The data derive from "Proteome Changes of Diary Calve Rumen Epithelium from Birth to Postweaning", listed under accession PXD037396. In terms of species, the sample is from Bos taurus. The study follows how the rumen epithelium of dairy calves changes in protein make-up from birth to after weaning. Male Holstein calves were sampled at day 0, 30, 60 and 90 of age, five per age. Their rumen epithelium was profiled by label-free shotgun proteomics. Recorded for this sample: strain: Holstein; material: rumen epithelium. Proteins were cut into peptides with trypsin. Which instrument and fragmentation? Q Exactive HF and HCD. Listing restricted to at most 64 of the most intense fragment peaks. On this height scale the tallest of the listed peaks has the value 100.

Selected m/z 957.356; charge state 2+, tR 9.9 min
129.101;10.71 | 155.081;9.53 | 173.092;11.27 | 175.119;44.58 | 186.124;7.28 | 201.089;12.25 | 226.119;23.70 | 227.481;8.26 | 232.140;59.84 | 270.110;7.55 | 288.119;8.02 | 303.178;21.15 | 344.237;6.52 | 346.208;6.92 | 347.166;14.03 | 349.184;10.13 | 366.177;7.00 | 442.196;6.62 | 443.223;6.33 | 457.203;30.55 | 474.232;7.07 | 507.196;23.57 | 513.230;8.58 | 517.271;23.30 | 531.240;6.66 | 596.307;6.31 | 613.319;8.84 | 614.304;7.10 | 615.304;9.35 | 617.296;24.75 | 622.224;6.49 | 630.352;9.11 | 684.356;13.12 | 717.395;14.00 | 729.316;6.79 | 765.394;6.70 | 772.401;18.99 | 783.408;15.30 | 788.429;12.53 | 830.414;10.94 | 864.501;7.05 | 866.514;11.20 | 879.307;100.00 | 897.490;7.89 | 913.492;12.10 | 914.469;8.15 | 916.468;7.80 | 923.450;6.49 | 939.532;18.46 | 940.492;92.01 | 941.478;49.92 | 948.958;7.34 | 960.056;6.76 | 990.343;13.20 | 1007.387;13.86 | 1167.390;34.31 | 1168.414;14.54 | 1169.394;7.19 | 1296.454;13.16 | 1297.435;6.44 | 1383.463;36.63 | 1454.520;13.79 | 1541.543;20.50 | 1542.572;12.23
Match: ATAESASEC[Carbamidomethyl]QPC[Carbamidomethyl]DC[Carbamidomethyl]N[Deamidated]GR
Reliability: almost certain
Modifications: carbamidomethylation on C9, carbamidomethylation on C12, carbamidomethylation on C14 and deamidation on N15; Formula: C70H112N24O33S3; Calculated monoisotopic mass: 1912.6986 Da; Intensity explained: 46%; Cleavages seen: 13 of 16; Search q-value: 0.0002; Order not fixed by the main ion series: A1-T2, A3-E4, P11-C12
Fragment ions: {"y1+": 175.119, "y2+": 232.140, "y3+": 347.166, "y4+": 507.196, "y5+": 622.224, "y7+": 879.307, "y8+": 1007.387, "y9+": 1167.390, "y10+": 1296.454, "y11+": 1383.463, "y12+": 1454.520, "y13+": 1541.543, "b2+": 173.092, "b6+": 531.240, "y8-NH3+": 990.343, "b2-H2O+": 155.081, "b3-H2O+": 226.119, "b5-H2O+": 442.196, "b6-H2O+": 513.230, "b8-H2O+": 729.316, "internal-AE": 201.089, "internal-AES-H2O": 270.110, "internal-AES": 288.119}